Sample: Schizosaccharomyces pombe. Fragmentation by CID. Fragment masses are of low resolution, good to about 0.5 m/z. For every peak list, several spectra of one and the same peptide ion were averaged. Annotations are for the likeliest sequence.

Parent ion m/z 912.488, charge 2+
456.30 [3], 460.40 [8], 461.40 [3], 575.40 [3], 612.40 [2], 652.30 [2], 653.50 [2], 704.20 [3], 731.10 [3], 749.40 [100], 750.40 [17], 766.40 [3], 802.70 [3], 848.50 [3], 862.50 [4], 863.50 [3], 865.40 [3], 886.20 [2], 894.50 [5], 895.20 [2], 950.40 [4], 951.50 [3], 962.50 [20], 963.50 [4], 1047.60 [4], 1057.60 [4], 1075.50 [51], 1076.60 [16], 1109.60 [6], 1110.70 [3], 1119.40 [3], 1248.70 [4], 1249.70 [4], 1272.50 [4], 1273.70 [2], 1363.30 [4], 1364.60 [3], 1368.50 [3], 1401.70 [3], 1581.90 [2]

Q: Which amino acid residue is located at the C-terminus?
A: Histidine, written H.

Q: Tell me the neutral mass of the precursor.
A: The neutral mass is 1822.961 Da, from (m/z − 1.00728) × 2.

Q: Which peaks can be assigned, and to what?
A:
y4	456.30
y6	652.30
y7	749.40
y7+i	750.40
y8	848.50
b7	862.50
b7+i	863.50
y10	962.50
y10+i	963.50
a10	1047.60
b10-H2O	1057.60
b10	1075.50
b10+i	1076.60
y11	1109.60
y11+i	1110.70
y12	1272.50
y12+i	1273.70
y13	1401.70
b15	1581.90

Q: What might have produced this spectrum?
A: IPIVEYFGGVPPVNVSH - firm, 99%